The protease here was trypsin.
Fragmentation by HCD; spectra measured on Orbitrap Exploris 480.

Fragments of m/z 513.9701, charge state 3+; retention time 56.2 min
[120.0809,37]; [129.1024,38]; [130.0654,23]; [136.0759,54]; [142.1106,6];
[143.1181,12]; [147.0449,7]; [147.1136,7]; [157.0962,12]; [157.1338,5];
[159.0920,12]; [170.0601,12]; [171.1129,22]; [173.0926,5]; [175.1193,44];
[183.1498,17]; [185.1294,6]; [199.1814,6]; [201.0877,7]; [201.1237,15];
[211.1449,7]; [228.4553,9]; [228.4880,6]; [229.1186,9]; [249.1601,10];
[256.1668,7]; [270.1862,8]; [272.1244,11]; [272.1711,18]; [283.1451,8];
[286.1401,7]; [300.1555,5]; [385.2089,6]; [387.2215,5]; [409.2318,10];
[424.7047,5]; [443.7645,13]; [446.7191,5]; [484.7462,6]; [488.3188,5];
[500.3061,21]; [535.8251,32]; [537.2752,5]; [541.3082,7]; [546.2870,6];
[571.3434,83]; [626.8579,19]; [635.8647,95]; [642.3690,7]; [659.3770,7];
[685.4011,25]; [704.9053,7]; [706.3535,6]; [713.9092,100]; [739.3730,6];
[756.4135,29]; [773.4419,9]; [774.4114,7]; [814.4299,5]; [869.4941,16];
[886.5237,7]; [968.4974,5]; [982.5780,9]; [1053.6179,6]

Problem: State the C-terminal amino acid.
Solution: That is arginine (R).

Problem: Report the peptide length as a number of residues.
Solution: 14 residues.

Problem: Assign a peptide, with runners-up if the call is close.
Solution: LGVEAALINTNLRR
P(correct): 99%

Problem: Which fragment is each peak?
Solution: 129.1024 -> internal-GV-CO, 143.1181 -> a2, 157.0962 -> internal-GV, 157.1338 -> internal-AL-CO, 171.1129 -> b2, 173.0926 -> internal-EA-CO, 175.1193 -> y1, 185.1294 -> internal-AL, 201.0877 -> internal-EA, 201.1237 -> internal-VE-CO, 229.1186 -> internal-VE, 256.1668 -> internal-AAL, 272.1244 -> internal-EAA, 286.1401 -> internal-GVE, 300.1555 -> internal-VEA, 385.2089 -> internal-EAAL, 387.2215 -> y6^2, 443.7645 -> y7^2, 500.3061 -> y8^2, 535.8251 -> y9^2, 571.3434 -> y10^2, 626.8579 -> y11-H2O^2, 635.8647 -> y11^2, 642.3690 -> y5-NH3, 685.4011 -> y12^2, 704.9053 -> y13-H2O^2, 713.9092 -> y13^2, 756.4135 -> y6-NH3, 773.4419 -> y6, 869.4941 -> y7-NH3, 886.5237 -> y7, 982.5780 -> y8-NH3, 1053.6179 -> y9-NH3

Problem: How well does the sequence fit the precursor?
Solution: Using the theoretical m/z of 513.9704, one obtains an error of -0.5 ppm.

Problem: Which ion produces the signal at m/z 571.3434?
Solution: Ion: y10^2. m/z: 571.3434. Corresponds to the last 10 residues (AALINTNLRR), charge 2+.